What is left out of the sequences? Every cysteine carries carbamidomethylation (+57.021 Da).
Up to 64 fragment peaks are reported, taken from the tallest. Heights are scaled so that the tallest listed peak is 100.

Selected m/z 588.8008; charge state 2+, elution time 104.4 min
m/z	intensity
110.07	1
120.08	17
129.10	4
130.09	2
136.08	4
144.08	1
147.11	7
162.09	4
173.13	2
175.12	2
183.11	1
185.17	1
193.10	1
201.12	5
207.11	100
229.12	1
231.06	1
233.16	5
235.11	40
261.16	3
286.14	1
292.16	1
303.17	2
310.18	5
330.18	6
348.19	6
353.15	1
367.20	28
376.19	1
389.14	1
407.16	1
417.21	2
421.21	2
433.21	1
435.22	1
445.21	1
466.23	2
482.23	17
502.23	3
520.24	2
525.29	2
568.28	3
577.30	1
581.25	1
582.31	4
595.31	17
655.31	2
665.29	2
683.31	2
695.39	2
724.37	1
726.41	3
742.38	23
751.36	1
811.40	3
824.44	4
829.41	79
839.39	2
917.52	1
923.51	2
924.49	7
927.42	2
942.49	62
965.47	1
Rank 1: SFLSFLDGYK
Match confidence: secure, 99%
Modifications: none
Molecular formula: C57H81N11O16
Matched intensity: 88%
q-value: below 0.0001
Protein match: Uncharacterized protein (g.40565, A0A1B6EX97)
Position in protein: 223-232
Residues the ladder does not order: S1-F2
Peak assignments: 147.11 = y1; 310.18 = y2; 367.20 = y3; 482.23 = y4; 595.31 = y5; 742.38 = y6; 829.41 = y7; 942.49 = y8; 235.11 = b2; 348.19 = b3; 435.22 = b4; 129.10 = y1-H2O; 130.09 = y1-NH3; 292.16 = y2-H2O; 577.30 = y5-H2O; 724.37 = y6-H2O; 811.40 = y7-H2O; 924.49 = y8-H2O; 330.18 = b3-H2O; 417.21 = b4-H2O; 207.11 = a2; 173.13 = internal LS-CO; 183.11 = internal LS-H2O; 201.12 = internal LS; 229.12 = internal LD; 233.16 = internal FL-CO; 261.16 = internal FL; 286.14 = internal LDG; 376.19 = internal FLD; 433.21 = internal FLDG; 120.08 = Imm-F; 136.08 = Imm-Y
Probably mixed in: KGGILQELVELGHNVR [z=3] - 175.12 = y1; 525.29 = y4; 582.31 = y5; 695.39 = y6; 726.41 = b7; 824.44 = y7; 923.51 = y8

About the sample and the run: Protease: trypsin. Spectra from Orbitrap Fusion Lumos.